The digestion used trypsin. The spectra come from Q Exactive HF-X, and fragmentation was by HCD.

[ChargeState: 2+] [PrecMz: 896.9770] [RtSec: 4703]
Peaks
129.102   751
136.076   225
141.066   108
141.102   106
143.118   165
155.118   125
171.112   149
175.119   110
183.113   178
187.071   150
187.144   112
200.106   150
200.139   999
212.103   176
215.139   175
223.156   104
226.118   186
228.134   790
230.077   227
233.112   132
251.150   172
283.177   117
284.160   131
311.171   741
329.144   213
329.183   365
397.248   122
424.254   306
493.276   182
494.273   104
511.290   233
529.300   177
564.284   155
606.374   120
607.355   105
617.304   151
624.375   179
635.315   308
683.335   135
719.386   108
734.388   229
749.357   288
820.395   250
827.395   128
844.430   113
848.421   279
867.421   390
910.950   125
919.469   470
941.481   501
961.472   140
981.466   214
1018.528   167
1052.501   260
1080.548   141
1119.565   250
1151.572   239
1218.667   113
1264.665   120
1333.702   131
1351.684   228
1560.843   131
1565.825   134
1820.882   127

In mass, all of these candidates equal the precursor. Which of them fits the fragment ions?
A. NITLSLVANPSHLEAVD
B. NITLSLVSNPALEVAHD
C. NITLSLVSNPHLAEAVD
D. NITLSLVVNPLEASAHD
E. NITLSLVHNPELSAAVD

A, which is NITLSLVANPSHLEAVD. Matched b and y ions by option: 13 for A, 9 for B, 11 for C, 8 for D and 11 for E.

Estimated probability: 0.99
Peak annotations:
143.118 internal VA-CO
171.112 internal VA
187.144 internal IT-CO
200.139 a2
212.103 internal NP
215.139 internal IT
223.156 internal HL-CO
228.134 b2
233.112 y2
251.150 internal HL
311.171 b3-H2O
329.183 b3
424.254 b4-H2O
511.290 b5-H2O
529.300 b5
624.375 b6-H2O
635.315 internal PSHLEA
683.335 y6
867.421 y8
981.466 y9
1052.501 y10
1151.572 y11
1264.665 y12
1351.684 y13
1560.843 b15
1565.825 y15